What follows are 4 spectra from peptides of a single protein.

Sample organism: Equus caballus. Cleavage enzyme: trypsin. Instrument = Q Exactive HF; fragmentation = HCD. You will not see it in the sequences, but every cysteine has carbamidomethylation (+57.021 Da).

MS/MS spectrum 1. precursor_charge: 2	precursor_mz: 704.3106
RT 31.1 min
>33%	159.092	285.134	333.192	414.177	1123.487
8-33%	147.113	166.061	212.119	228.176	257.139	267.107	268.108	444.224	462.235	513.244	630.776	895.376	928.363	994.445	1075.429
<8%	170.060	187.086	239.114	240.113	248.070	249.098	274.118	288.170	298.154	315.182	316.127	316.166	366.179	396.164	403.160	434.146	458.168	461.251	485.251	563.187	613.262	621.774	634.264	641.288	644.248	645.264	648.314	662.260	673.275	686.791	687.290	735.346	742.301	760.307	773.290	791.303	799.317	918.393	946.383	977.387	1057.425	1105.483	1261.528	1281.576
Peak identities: 147.113 is y1, 333.192 is y2, 462.235 is y3, 648.314 is y4, 735.346 is y5, 895.376 is y6, 994.445 is y7, 1123.487 is y8, 630.776 is y9^2, 285.134 is b2, 414.177 is b3, 513.244 is b4, 673.275 is b5, 760.307 is b6, 946.383 is b7, 1075.429 is b8, 315.182 is y2-18, 316.166 is y2-17, 444.224 is y3-18, 1105.483 is y8-18, 621.774 is y9-18^2, 396.164 is b3-18, 742.301 is b6-18, 1057.425 is b8-18, 257.139 is a2, 485.251 is a4, 918.393 is a7, 239.114 is int(HE-28), 248.070 is int(CS), 249.098 is int(HE-18), 267.107 is int(HE), 274.118 is int(SW), 316.127 is int(WE), 366.179 is int(HEV), 403.160 is int(SWE), 434.146 is int(CSW), 159.092 is W immonium
Suggested sequence: FHEVCSWEWK
Est. probability: 99%

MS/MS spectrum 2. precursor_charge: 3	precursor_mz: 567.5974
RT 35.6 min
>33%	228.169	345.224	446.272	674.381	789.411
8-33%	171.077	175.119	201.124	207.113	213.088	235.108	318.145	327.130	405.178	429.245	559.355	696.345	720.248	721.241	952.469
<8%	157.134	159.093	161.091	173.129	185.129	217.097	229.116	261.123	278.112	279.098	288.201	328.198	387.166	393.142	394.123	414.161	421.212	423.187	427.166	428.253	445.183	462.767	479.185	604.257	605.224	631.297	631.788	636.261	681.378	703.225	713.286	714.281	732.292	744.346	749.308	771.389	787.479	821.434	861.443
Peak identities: 175.119 is y1, 288.201 is y2, 345.224 is y3, 446.272 is y4, 559.355 is y5, 674.381 is y6, 789.411 is y7, 952.469 is y8, 235.108 is b2, 423.187 is b4, 749.308 is b7, 328.198 is y3-17, 429.245 is y4-17, 771.389 is y7-18, 217.097 is b2-18, 318.145 is b3-18, 405.178 is b4-18, 207.113 is a2, 201.124 is int(DI-28), 213.088 is int(PD), 229.116 is int(DI), 278.112 is int(NY), 279.098 is int(YD), 327.130 is int(PDN), 393.142 is int(DNY), 394.123 is int(YDD), 414.161 is int(SPDN), 605.224 is int(PDNYD), 720.248 is int(PDNYDD)
Suggested sequence: FSTSPDNYDDITGIR
Est. probability: 99%

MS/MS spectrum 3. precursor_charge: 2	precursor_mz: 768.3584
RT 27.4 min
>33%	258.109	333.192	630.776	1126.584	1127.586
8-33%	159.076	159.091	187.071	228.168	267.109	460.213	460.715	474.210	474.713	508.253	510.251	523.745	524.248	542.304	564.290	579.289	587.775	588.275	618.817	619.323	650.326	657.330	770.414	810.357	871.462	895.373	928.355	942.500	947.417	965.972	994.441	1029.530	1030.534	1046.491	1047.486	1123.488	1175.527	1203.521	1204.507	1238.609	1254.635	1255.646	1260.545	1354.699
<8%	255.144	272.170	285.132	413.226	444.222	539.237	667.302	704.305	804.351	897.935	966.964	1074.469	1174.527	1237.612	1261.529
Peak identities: 333.192 is y2, 895.373 is y6, 994.441 is y7, 1123.488 is y8, 1260.545 is y9, 630.776 is y9^2, 704.305 is y10^2, 413.226 is b3, 1074.469 is b8, 1203.521 is b9, 444.222 is y3-18, 1175.527 is a9, 159.091 is W immonium
Suggested sequence: KFHEVCSWEWK
Est. probability: 99%
Apparently also in the isolation window: DAALHAACHVQPSATLDAAQPR (3+), giving 187.071 is b2, 258.109 is b3, 272.170 is y2, 508.253 is b5, 542.304 is y5, 579.289 is b6, 650.326 is b7, 657.330 is y6, 770.414 is y7, 810.357 is b8, 871.462 is y8, 942.500 is y9, 947.417 is b9, 1029.530 is y10, 1126.584 is y11, 1254.635 is y12

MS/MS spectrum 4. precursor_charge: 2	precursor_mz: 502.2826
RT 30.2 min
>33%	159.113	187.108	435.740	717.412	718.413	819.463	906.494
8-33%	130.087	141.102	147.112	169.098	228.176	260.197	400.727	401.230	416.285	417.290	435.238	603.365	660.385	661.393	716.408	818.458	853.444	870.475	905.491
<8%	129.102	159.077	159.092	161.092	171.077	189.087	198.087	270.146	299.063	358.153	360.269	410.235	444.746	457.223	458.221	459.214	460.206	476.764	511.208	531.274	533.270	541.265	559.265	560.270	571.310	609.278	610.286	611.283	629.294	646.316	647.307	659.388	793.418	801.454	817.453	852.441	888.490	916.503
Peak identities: 147.112 is y1, 260.197 is y2, 416.285 is y4, 659.388 is y6, 716.408 is y7, 817.453 is y8, 187.108 is b2, 129.102 is y1-18, 130.087 is y1-17, 169.098 is b2-18, 270.146 is b3-18, 159.113 is a2, 358.153 is int(GGWG), 159.092 is W immonium
Suggested sequence: VSTGGWGVIK
Est. probability: 99%

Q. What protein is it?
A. Jacalin-type lectin domain-containing protein (A0A3Q2GSZ5).

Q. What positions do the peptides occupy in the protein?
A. FSTSPDNYDDITGIR (167-181), VSTGGWGVIK (182-191), KFHEVCSWEWK (256-266), FHEVCSWEWK (257-266).

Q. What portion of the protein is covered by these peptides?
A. 12% of the sequence (36 out of 302 residues).